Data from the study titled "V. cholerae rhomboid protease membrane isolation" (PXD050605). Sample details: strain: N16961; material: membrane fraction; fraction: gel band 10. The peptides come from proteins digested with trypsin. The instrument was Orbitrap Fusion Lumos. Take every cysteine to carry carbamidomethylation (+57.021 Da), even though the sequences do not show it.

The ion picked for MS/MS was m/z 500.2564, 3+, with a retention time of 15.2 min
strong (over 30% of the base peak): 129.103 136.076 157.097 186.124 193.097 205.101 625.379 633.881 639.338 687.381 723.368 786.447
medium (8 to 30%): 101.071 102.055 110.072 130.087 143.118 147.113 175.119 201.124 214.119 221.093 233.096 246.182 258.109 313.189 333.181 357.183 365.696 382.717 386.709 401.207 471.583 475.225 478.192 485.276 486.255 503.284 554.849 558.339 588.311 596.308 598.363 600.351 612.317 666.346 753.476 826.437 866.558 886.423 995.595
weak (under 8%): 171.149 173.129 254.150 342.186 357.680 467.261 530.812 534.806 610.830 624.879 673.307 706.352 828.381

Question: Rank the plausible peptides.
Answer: QKLNEYGYQEVK
ID confidence: 0.99

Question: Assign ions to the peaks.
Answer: 101.071: a1 | 102.055: immonium E | 129.103: y1-H2O | 130.087: y1-NH3 | 136.076: immonium Y | 147.113: y1 | 246.182: y2 | 467.261: b4-NH3 | 478.192: int. GYQE | 485.276: y4-H2O | 486.255: y4-NH3 | 503.284: y4 | 596.308: b5-NH3 | 666.346: y5 | 723.368: y6